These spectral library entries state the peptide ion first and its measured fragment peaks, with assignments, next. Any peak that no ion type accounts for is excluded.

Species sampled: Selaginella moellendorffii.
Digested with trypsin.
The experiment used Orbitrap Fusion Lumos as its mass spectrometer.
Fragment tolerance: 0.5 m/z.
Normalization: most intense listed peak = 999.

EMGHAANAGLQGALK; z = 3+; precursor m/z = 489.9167
mz=261.21 abundance=125 annotation=b2
mz=343.83 abundance=209 annotation=y7^2
mz=379.55 abundance=163 annotation=y8^2
mz=382.93 abundance=699 annotation=b8-H2O^2
mz=388.35 abundance=401 annotation=y4
mz=516.44 abundance=841 annotation=y5
mz=517.51 abundance=220 annotation=y5 isotope
mz=540.75 abundance=100 annotation=b11^2
mz=604.48 abundance=297 annotation=y13^2
mz=629.54 abundance=341 annotation=y6
mz=686.38 abundance=999 annotation=y7
mz=687.52 abundance=257 annotation=y7 isotope
Certainty: very high

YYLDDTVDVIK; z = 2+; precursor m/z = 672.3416
mz=299.24 abundance=212 annotation=a2
mz=327.20 abundance=191 annotation=b2
mz=440.30 abundance=50 annotation=b3
mz=474.40 abundance=60 annotation=y4
mz=555.37 abundance=75 annotation=b4
mz=591.22 abundance=129 annotation=y10^2
mz=656.61 abundance=75 annotation=y6-H2O
mz=657.53 abundance=77 annotation=y6-NH3
mz=663.26 abundance=435 annotation=precursor-H2O^2
mz=772.54 abundance=231 annotation=y7-NH3
mz=773.66 abundance=57 annotation=y7-NH3 isotope
mz=789.60 abundance=76 annotation=y7
mz=904.67 abundance=387 annotation=y8
mz=905.72 abundance=149 annotation=y8 isotope
mz=1017.76 abundance=999 annotation=y9
mz=1018.72 abundance=370 annotation=y9 isotope
mz=1180.80 abundance=43 annotation=y10
mz=1197.85 abundance=40 annotation=b10
Certainty: very high

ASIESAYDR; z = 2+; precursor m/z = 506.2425
mz=383.32 abundance=36 annotation=b4-H2O
mz=401.31 abundance=133 annotation=b4
mz=427.43 abundance=325 annotation=y7^2
mz=453.27 abundance=116 annotation=y3
mz=454.40 abundance=36 annotation=y3 isotope
mz=488.47 abundance=145 annotation=b5
mz=489.39 abundance=47 annotation=b5 isotope
mz=497.54 abundance=999 annotation=precursor-H2O^2
mz=524.43 abundance=91 annotation=y4
mz=541.44 abundance=55 annotation=b6-H2O
mz=559.47 abundance=58 annotation=b6
mz=560.50 abundance=29 annotation=b6 isotope
mz=611.39 abundance=372 annotation=y5
mz=612.38 abundance=128 annotation=y5 isotope
mz=740.48 abundance=355 annotation=y6
mz=741.48 abundance=135 annotation=y6 isotope
mz=853.57 abundance=90 annotation=y7
mz=854.70 abundance=29 annotation=y7 isotope
Certainty: very high